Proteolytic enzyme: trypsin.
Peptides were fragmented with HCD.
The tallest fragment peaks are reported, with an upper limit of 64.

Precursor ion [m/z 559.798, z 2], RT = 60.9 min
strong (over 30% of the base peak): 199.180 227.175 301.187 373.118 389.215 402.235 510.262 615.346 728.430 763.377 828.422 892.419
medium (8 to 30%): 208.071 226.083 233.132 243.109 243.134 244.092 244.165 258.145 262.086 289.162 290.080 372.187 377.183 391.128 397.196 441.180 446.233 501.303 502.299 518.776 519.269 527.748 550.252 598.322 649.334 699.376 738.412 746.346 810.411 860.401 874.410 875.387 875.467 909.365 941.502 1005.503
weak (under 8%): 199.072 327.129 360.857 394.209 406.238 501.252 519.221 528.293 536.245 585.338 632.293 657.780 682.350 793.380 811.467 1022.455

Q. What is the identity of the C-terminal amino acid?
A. The residue is lysine (K).

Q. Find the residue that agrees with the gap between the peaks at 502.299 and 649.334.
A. The interval measures 147.035 and matches methionine (M) with oxidation, residue mass 147.035.

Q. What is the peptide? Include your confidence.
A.
1. ILENM(ox)INQK: 0.99

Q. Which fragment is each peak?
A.
* 389.215 = y3
* 502.299 = y4
* 649.334 = y5
* 763.377 = y6
* 892.419 = y7
* 1005.503 = y8
* 227.175 = b2
* 258.145 = y2-NH3
* 372.187 = y3-NH3
* 585.338 = y5-CH4SO
* 699.376 = y6-CH4SO
* 746.346 = y6-NH3
* 828.422 = y7-CH4SO
* 874.410 = y7-H2O
* 875.387 = y7-NH3
* 941.502 = y8-CH4SO
* 199.180 = a2
* 373.118 = ENM(ox)-H2O internal
* 391.128 = ENM(ox) internal

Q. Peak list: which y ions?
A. y3, y4, y5, y6, y7 and y8.

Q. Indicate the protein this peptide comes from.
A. Peptidyl-prolyl cis-trans isomerase SurA (surA, Q8KAA2), residues 69 to 77.

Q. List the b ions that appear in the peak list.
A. b2.

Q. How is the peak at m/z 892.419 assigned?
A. That's y7 at m/z 892.419, in other words the last 7 residues (ENMINQK), charge 1+.